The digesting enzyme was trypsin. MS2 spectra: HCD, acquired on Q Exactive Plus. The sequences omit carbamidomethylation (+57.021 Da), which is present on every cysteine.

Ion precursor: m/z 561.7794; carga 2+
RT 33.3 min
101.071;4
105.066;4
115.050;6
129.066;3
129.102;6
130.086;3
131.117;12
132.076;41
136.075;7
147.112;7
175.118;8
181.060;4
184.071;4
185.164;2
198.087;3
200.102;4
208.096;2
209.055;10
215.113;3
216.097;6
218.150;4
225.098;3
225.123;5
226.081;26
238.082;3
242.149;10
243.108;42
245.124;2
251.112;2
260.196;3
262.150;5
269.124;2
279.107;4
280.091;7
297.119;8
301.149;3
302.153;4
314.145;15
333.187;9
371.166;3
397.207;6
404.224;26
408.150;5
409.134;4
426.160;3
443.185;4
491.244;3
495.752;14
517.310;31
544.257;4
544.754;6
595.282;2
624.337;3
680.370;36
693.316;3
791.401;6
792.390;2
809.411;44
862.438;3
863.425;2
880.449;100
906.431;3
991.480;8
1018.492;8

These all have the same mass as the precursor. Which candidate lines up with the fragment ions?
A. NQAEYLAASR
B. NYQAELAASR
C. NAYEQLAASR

Candidate A. Count the b and y ions that match: 11 for A, 5 for B and 5 for C.

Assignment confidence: 0.99
Marked peaks: imm Q at 101.071; imm Y at 136.075; y1 at 175.118; int(QA) at 200.102; a2 at 215.113; b2-H2O at 225.098; b2-NH3 at 226.081; b2 at 243.108; y2-NH3 at 245.124; y2 at 262.150; b3-NH3 at 297.119; b3 at 314.145; y3 at 333.187; y4 at 404.224; b4-NH3 at 426.160; b4 at 443.185; y9-H2O²⁺ at 495.752; y5 at 517.310; y6 at 680.370; y7-H2O at 791.401; y7-NH3 at 792.390; y7 at 809.411; y8-H2O at 862.438; y8-NH3 at 863.425; y8 at 880.449; y9-NH3 at 991.480